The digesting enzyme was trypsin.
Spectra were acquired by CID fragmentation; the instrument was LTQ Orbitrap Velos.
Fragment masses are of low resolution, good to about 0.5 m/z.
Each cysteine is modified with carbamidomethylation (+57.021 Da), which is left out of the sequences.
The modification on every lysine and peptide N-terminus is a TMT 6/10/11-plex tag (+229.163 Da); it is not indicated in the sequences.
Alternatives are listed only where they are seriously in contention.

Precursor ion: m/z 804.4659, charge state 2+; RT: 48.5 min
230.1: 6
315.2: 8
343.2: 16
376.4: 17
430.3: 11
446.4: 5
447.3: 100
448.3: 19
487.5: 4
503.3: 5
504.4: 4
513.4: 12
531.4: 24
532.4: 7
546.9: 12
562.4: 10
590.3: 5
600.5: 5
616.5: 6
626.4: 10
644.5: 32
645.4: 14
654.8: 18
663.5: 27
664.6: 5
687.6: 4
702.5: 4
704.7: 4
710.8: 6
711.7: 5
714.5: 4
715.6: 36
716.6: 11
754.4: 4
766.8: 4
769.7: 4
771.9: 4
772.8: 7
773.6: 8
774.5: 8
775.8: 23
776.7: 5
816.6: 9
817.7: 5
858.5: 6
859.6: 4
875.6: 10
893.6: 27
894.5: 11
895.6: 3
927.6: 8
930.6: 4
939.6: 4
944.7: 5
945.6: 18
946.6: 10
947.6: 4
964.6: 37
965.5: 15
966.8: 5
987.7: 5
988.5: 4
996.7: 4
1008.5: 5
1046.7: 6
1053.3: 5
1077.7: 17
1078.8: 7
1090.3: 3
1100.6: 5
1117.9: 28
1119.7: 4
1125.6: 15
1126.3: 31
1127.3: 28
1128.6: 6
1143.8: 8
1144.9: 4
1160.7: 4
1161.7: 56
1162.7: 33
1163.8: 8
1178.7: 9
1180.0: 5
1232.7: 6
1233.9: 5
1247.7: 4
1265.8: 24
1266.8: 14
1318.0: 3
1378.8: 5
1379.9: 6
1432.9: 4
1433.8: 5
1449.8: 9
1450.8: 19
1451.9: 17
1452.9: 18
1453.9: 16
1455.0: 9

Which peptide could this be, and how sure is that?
{"LSTLATETDAK": 0.99}

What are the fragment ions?
y1 = 376.4 | y3 = 562.4 | y4 = 663.5 | y6 = 893.6 | y7 = 964.6 | y8 = 1077.7 | y9 = 1178.7 | y10 = 1265.8 | b1 = 343.2 | b2 = 430.3 | b3 = 531.4 | b4 = 644.5 | b5 = 715.6 | b6 = 816.6 | b7 = 945.6 | b8 = 1046.7 | b9 = 1161.7 | b10 = 1232.7 | y5-H2O = 774.5 | y6-H2O = 875.6 | y9-H2O = 1160.7 | y10-H2O = 1247.7 | b3-H2O = 513.4 | b4-H2O = 626.4 | b7-H2O = 927.6 | b9-H2O = 1143.8 | a1 = 315.2 | a3 = 503.3 | a4 = 616.5 | y2 or y6 2+ = 447.3 | b3 13C = 532.4 | y4 13C = 664.6 | b5 13C = 716.6 | b6 13C = 817.7 | y6 13C = 894.5 | y7 13C = 965.5 | y8 13C = 1078.8 | b9-H2O 13C = 1144.9 | b9 13C = 1162.7 | b10 13C = 1233.9 | y10 13C = 1266.8

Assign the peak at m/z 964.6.
m/z 964.6: y7, the last 7 residues (ATETDAK), charge 1+.

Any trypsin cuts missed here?
No missed sites.

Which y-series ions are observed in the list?
y1, y3, y4, y6, y7, y8, y9 and y10.